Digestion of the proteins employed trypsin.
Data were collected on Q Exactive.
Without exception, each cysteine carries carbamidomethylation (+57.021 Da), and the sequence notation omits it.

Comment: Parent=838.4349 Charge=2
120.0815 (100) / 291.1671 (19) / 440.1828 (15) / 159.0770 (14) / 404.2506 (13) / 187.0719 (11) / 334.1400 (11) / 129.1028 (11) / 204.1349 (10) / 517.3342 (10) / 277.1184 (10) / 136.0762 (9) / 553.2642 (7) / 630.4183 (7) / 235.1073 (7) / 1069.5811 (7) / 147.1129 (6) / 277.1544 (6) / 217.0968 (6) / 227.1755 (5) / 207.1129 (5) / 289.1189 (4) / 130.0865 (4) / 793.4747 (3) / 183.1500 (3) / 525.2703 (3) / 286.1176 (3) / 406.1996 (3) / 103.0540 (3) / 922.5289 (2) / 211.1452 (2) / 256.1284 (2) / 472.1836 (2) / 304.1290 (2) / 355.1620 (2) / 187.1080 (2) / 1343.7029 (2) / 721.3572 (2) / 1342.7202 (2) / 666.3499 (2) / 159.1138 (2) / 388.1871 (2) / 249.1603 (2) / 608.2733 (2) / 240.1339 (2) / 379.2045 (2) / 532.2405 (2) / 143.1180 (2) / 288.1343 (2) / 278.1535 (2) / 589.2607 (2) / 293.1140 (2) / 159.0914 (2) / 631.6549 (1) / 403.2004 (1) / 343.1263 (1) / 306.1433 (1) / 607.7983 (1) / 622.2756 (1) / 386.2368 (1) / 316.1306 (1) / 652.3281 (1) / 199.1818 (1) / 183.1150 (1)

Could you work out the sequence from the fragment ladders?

Taking the precursor at m/z 838.4349 with its charge of 2+, we get a neutral mass of 1674.855 Da.

y ladder, starting at 19.018 for water plus a proton, read from the C-terminus:
y1 147.1129: +128.0951 = K
y2 204.1349: +57.0220 = G
y3 291.1671: +87.0322 = S
y4 404.2506: +113.0835 = L/I
y5 517.3342: +113.0836 = L/I
y6 630.4183: +113.0841 = L/I
y7 793.4747: +163.0564 = Y
y8 922.5289: +129.0542 = E
y9 1069.5811: +147.0522 = F
y? 1342.7202: +273.1391 = a gap of unknown composition
Difference between MH+ and the last y ion: 333.14 = perhaps F + W (order unknown)

Series: b; read from: N-terminus; start: a proton (1.007):
b? 187.0719: +186.0646 = perhaps W, or A + D, or E + G (order unknown)
b? 334.1400: +147.0681 = F

From these steps alone: [186.0646]F[273.1391]FEYLLLSGK. Mass does not tell L from I, so L stands for either.

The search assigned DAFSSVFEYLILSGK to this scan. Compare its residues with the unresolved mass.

- DA: calculated 186.064, observed 186.0646
- SSV: calculated 273.132, observed 273.1391
The peptide's calculated mass is 1674.850 Da.

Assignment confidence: 99%
Annotation:
- 120.08: Imm-F
- 129.10: y1-18
- 130.09: y1-17
- 136.08: Imm-Y
- 147.11: y1
- 159.08: a2
- 187.07: b2
- 187.11: y2-17
- 199.18: internal-LI-28
- 204.13: y2
- 207.11: internal-FS-28
- 217.10: internal-FS-18
- 227.18: internal-LI
- 235.11: internal-FS
- 249.16: internal-YL-28
- 277.12: internal-FE
- 277.15: internal-YL
- 291.17: y3
- 293.11: internal-EY
- 306.14: a3
- 316.13: b3-18
- 334.14: b3
- 386.24: y4-18
- 388.19: internal-EYL-18
- 404.25: y4
- 406.20: internal-EYL
- 440.18: internal-FEY
- 517.33: y5
- 553.26: internal-FEYL
- 589.26: b6-18
- 630.42: y6
- 793.47: y7
- 922.53: y8
- 1069.58: y9
- 1342.72: y12